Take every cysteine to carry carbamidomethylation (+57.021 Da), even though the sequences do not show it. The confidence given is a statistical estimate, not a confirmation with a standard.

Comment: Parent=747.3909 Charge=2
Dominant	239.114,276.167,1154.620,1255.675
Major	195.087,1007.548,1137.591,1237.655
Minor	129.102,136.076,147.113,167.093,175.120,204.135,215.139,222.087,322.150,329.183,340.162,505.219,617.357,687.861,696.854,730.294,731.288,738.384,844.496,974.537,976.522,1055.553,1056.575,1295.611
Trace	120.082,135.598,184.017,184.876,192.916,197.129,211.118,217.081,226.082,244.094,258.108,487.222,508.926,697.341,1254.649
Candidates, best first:
1. THTFYQVLIDTR - 99%
Precursor mass error: -0.1 ppm
Explained intensity: 76%
Cleavages seen: 8 of 11
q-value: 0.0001
Measured neutral mass: 1492.767 Da
Peaks accounted for:
y10: 1255.675
b2: 239.114
y2: 276.167
y9: 1154.620
y8: 1007.548
y9-NH3: 1137.591
y10-H2O: 1237.655
b3: 340.162
y7: 844.496
prec-H2O(2+): 738.384
y1: 175.120
imm. Y: 136.076
y5: 617.357
y11(2+): 696.854
b3-H2O: 322.150
y11-H2O(2+): 687.861
int. DT: 217.081
a2: 211.118
b4: 487.222
imm. F: 120.082

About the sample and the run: The study's record names Spodoptera frugiperda and Trichoplusia ni. The sample: strain: High Five; material: cells; extract: tryptic peptides, high pH reversed-phase prefractionated; method: MaxQuant Andromeda peak list, HCD FTMS. Proteins were digested with trypsin. Processing: isotope clusters collapsed and converted to charge 1; other peaks left as measured.